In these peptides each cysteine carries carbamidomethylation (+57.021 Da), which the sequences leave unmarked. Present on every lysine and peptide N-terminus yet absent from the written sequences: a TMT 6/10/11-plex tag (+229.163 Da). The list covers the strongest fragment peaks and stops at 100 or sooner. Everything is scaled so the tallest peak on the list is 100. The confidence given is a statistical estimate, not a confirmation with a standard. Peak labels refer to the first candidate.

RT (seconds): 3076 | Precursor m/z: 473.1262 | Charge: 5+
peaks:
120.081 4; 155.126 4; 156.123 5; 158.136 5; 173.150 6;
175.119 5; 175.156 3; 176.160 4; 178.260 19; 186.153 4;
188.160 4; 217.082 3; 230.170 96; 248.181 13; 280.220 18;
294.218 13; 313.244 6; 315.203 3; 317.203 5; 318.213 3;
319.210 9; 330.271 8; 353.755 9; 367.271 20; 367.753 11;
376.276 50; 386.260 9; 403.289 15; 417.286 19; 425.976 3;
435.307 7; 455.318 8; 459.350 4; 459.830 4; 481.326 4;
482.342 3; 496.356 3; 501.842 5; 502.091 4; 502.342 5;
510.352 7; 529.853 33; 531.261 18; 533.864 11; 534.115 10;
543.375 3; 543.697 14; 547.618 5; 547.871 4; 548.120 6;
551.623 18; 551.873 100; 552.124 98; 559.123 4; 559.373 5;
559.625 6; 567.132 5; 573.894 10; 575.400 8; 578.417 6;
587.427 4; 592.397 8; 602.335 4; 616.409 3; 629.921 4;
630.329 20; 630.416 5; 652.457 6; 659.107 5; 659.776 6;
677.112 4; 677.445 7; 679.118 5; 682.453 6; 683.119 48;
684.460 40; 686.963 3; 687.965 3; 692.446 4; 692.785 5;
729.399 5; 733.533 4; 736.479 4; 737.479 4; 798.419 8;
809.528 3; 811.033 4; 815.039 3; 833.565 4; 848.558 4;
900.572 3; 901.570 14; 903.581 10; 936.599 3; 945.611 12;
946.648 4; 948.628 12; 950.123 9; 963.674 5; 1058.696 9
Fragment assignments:
| m/z | ion |
|---|---|
| 376.276 | y1 |
| 733.533 | y2 |
| 367.271 | y2²⁺ |
| 848.558 | y3 |
| 481.326 | y4²⁺ |
| 1058.696 | y5 |
| 529.853 | y5²⁺ |
| 510.352 | y7³⁺ |
| 543.375 | y8³⁺ |
| 592.397 | y9³⁺ |
| 587.427 | b1 |
| 294.218 | b1²⁺ |
| 367.753 | b2²⁺ |
| 833.565 | b3 |
| 417.286 | b3²⁺ |
| 946.648 | b4 |
| 652.457 | b5²⁺ |
| 435.307 | b5³⁺ |
| 815.039 | b8²⁺ |
| 543.697 | b8³⁺ |
| 120.081 | F immonium |
| 230.170 | intact tag |
Candidate sequences:
1. KFVIKPIDKK, very strong, 99%
Molecular formula: C99[13C]20H202N19[15N]5O23; Monoisotopic mass: 2360.5897 Da; Mass error: +2.1 ppm; Bonds covered: 9 of 9; Neutral mass: 2360.595 Da; Order taken from the database: none

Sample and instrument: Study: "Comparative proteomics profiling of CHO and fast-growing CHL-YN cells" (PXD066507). The sample is from Cricetulus griseus. Recorded for this sample: tmt channels: CHO-K1-IgG cells, CHL-YN-IgG cells, lung tissue (triplicates); fraction: 23. Protease for the digest: trypsin. Mass spectrometer Orbitrap Fusion Lumos, fragmentation HCD.